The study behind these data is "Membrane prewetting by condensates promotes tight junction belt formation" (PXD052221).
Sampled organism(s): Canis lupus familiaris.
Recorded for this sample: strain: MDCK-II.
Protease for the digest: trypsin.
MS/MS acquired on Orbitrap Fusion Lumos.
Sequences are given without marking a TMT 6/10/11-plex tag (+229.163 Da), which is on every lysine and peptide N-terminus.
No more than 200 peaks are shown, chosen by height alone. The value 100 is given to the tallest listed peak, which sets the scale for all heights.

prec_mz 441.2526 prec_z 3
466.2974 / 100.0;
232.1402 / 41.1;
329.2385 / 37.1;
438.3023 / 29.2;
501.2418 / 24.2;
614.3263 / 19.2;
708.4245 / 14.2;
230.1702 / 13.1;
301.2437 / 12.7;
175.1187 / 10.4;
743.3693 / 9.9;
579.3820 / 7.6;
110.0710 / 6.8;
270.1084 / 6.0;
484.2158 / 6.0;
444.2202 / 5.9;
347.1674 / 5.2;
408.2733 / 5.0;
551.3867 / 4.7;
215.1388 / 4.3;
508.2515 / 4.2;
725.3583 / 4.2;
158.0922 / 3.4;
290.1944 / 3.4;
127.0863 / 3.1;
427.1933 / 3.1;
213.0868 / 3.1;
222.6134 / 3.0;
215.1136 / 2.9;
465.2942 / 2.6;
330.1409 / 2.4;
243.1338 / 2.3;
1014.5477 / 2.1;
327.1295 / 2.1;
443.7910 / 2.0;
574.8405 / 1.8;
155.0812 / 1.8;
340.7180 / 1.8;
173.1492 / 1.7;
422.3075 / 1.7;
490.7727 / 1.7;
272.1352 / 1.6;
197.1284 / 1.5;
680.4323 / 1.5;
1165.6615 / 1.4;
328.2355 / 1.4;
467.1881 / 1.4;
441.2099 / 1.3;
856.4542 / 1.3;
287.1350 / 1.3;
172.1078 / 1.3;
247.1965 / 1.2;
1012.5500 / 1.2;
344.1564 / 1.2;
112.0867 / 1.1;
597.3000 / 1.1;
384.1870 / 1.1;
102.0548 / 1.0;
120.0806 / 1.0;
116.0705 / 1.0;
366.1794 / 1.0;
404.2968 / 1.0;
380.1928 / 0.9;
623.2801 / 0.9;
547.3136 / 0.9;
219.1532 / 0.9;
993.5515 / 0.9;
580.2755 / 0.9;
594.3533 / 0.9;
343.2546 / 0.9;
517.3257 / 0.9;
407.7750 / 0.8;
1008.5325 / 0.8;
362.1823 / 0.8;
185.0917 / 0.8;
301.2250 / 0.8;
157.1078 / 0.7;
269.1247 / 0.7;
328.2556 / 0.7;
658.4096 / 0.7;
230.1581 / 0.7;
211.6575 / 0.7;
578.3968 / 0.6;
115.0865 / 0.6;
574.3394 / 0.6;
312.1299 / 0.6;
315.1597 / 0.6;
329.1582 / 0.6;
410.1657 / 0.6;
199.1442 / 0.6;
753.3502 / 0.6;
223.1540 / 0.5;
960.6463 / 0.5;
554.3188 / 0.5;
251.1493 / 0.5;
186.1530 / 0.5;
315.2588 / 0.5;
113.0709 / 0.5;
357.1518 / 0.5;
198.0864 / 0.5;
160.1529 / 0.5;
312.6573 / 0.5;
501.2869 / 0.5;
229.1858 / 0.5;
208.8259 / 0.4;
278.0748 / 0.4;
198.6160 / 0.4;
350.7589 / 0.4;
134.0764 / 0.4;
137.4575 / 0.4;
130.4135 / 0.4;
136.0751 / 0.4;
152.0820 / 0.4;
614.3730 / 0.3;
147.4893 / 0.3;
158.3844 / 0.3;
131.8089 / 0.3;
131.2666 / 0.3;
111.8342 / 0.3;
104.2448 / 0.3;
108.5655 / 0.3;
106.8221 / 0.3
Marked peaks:
175.1187	y1
232.1402	y2
347.1674	y3
444.2202	y4
222.6134	y4^2
501.2418	y5
614.3263	y6
743.3693	y7
856.4542	y8
329.2385	b1
466.2974	b2
579.3820	b3
290.1944	b3^2
708.4245	b4
157.1078	y1-H2O
158.0922	y1-NH3
215.1136	y2-NH3
329.1582	y3-H2O
330.1409	y3-NH3
427.1933	y4-NH3
484.2158	y5-NH3
597.3000	y6-NH3
725.3583	y7-H2O
301.2437	a1
438.3023	a2
551.3867	a3
680.4323	a4
127.0863	internal GP-CO
155.0812	internal GP
185.0917	internal PD-CO
213.0868	internal PD
215.1388	internal IE-CO
223.1540	internal HI-CO
243.1338	internal IE
251.1493	internal HI
270.1084	internal GPD
327.1295	internal GPDG
362.1823	internal HIE-H2O
380.1928	internal HIE
102.0548	Imm-E
110.0710	Imm-H
112.0867	Imm-R-NH3
230.1702	cleaved tag
Candidates:
  VHIEIGPDGR, probability 99%
Mods: only the fixed ones
Molecular formula: C55[13C]4H97N16[15N]O17
Calculated mass: 1320.7353 Da
Precursor error: +0.5 ppm
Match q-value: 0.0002
Order not shown by the fragments: none